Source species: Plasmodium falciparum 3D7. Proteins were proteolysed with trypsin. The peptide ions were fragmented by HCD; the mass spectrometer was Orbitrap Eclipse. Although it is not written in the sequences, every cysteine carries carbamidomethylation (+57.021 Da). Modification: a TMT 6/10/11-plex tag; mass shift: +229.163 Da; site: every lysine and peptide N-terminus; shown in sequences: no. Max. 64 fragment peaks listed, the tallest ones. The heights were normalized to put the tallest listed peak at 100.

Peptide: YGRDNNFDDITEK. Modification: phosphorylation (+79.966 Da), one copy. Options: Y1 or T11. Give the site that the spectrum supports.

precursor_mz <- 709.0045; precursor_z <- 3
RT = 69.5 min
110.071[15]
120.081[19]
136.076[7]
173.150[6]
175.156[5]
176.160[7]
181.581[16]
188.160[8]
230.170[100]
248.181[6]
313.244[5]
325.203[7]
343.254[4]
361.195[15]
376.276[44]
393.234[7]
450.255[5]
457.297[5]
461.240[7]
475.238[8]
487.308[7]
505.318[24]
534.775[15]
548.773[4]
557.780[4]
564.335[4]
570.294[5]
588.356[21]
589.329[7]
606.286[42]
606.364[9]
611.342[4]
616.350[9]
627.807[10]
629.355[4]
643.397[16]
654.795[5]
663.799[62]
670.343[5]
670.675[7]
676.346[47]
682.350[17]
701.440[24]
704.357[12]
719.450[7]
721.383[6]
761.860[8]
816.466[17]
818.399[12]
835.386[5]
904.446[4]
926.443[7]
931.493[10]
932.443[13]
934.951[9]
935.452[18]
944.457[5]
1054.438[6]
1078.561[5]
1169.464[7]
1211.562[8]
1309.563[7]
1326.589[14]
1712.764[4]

The site is T11, that is, YGRDNNFDDIT(ph)EK. Supporting ion data: b4 2+ at 361.195, b8 2+ at 606.286 and b9 2+ at 663.799. Fit: T11, not Y1.

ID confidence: 99%
Peak identities: 120.081 [immonium F] | 136.076 [immonium Y] | 230.170 [intact tag] | 361.195 [b4 2+] | 376.276 [y1] | 393.234 [b1] | 450.255 [b2] | 475.238 [b6 2+] | 487.308 [y2-H2O] | 505.318 [y2] | 548.773 [b7 2+] | 589.329 [b3-NH3] | 606.286 [b8 2+] | 654.795 [b9-H2O 2+] | 663.799 [b9 2+] | 676.346 [precursor-H3PO4 3+] | 701.440 [y4-H3PO4] | 704.357 [b4-NH3] | 721.383 [b4] | 761.860 [b11-H3PO4 2+] | 816.466 [y5-H3PO4] | 818.399 [b5-NH3] | 931.493 [y6-H3PO4] | 932.443 [b6-NH3] | 1078.561 [y7-H3PO4] | 1211.562 [b8] | 1309.563 [b9-NH3] | 1326.589 [b9]